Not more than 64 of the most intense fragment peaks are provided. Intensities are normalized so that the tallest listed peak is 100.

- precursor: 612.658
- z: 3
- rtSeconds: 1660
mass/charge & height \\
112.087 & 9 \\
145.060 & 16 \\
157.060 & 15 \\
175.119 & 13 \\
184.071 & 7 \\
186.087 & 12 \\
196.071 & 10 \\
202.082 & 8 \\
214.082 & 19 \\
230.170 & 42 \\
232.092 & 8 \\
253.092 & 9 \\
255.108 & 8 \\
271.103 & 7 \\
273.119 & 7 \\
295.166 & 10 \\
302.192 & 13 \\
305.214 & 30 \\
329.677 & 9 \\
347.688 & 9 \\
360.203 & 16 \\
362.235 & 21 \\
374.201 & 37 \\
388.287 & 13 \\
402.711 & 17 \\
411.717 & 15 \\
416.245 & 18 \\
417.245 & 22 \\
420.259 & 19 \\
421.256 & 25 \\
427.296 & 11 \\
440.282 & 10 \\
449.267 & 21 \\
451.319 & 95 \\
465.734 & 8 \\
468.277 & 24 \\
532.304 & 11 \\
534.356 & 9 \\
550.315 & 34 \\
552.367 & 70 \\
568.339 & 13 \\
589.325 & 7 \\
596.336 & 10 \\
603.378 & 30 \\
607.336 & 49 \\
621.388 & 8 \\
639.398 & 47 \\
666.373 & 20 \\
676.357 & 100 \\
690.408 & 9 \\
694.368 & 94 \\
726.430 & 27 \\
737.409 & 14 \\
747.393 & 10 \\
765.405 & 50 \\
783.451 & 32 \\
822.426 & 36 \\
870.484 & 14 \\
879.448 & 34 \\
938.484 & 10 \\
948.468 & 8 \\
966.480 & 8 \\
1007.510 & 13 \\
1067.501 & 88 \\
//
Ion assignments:
y1 +K(tmtpro)	451.319
y2 +T	552.367
y3 +S	639.398
y4 +S	726.430
y5 +G	783.451
y6 +S	870.484
b1 +(tmtpro)-G	362.235
b2 +S	449.267
b3 +T	550.315
b4 +G	607.336
b5 +S	694.368
b6 +A	765.405
b7 +G	822.426
b8 +G	879.448
b9 +S	966.480
y2-18	534.356
y3-18	621.388
b3-18	532.304
b4-18	589.325
b5-18	676.357
b6-18	747.393
b9-18	948.468
a5	666.373
a6	737.409
a9	938.484
int(GS)	145.060
int(GGS-18)	184.071
int(AGG)	186.087
int(GGS)	202.082
int(GSS-18)	214.082
int(GSS)	232.092
int(GSAG)	273.119
whole tag	305.214
Candidate sequences:
1. (tmtpro)-GSTGSAGGSSGSSTK(tmtpro)	99%
PTMs: a TMTpro tag on the N-terminus and a TMTpro tag on K15
Cleavages seen: 14 of 14
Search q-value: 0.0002
Protein: SAFB-like transcription modulator (Sltm, Q8CH25)
Position in protein: 370-384
Order not shown by the fragments: none

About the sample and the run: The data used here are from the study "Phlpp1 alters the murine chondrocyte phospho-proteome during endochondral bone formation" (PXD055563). Source species: Mus musculus. Sample details: material: chondrocytes; extract: total protein (unenriched); fraction: 03. Digestion was done with trypsin. The experiment used Orbitrap Fusion Lumos as its mass spectrometer.